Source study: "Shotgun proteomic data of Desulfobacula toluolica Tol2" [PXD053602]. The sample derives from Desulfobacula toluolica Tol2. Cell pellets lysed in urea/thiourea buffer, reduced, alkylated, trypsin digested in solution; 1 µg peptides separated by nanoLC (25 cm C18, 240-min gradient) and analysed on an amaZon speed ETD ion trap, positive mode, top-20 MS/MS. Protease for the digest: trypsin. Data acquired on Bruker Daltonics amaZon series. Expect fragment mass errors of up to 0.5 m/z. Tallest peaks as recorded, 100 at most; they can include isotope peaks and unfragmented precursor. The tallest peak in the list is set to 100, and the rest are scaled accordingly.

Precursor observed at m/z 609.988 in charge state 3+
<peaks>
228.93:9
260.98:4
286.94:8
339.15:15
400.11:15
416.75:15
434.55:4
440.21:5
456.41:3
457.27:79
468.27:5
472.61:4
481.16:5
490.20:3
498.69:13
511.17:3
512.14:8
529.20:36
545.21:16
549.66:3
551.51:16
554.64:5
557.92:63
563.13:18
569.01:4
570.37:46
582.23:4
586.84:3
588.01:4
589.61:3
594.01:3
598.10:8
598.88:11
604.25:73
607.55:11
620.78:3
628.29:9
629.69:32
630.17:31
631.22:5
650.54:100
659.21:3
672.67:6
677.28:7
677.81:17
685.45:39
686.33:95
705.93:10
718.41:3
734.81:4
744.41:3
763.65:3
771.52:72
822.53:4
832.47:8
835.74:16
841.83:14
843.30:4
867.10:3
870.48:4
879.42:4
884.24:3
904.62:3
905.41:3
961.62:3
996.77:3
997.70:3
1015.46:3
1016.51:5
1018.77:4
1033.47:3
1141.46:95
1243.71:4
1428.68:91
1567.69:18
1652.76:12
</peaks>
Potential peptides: {"ASQLEPLKEFDLPVNK": "very high"}
Formula: C83H134N20O26
Monoisotopic mass: 1826.9778 Da
Intensity explained: 70%
Cleavages seen: 13 of 15
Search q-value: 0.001
Observed mass: 1826.942 Da
Annotated peaks:
y2: 260.98
y4: 457.27
y4^2+: 228.93
y5: 570.37
y6: 685.45
y7: 832.47
y7^2+: 416.75
y8: 961.62
y8^2+: 481.16
y9^2+: 545.21
y11^2+: 650.54
y12: 1428.68
y13^2+: 771.52
y14^2+: 835.74
b3: 286.94
b4: 400.11
b5: 529.20
b9^2+: 498.69
b11^2+: 629.69
b12^2+: 686.33
b13^2+: 734.81
b14: 1567.69
b15^2+: 841.83
y4-17: 440.21
y12-18^2+: 705.93
y14-17: 1652.76
y14-18^3+: 551.51
b5-18: 511.17
b5-17: 512.14
b10-18^2+: 563.13
b11-18^2+: 620.78
b12-18^2+: 677.28
prec-18^3+: 604.25